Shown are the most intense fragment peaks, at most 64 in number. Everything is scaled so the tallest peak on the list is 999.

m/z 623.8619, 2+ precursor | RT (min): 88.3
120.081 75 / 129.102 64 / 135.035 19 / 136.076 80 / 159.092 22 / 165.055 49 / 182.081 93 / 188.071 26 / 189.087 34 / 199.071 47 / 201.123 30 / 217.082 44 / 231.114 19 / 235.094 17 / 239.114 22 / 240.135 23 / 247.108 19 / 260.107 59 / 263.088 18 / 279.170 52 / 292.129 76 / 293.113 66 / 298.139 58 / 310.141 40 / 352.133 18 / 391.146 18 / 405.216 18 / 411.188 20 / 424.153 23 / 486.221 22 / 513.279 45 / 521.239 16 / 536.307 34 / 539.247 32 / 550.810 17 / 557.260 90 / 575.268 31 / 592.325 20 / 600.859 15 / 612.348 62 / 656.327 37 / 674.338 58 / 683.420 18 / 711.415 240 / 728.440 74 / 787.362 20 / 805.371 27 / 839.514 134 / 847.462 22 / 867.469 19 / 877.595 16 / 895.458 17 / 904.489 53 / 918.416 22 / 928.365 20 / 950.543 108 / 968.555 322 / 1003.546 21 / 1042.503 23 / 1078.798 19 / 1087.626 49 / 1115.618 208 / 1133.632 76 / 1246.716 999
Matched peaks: 120.081 imm. F, 279.170 y2, 405.216 internal KEF, 513.279 b4, 536.307 y4, 612.348 b5, 683.420 a6, 711.415 b6, 839.514 b7, 950.543 b8-H2O, 968.555 b8, 1087.626 a9, 1115.618 b9, 1246.716 prec
Sequences that fit:
* NRLEVVKEFL | confident
Mods: none | Chemical formula: C57H95N15O16 | Share of listed intensity explained: 57% | Cleavages seen: 6 of 9 | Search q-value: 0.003 | From protein: Uncharacterized protein CXorf38 (CXorf38, Q8TB03) | Location: 270-279 | Organism: Homo sapiens

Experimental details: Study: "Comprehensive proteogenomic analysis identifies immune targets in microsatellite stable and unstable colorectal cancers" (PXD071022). The material is from Homo sapiens. The analysis was done without digesting the sample with a protease. Mass spectrometer used: Orbitrap Ascend.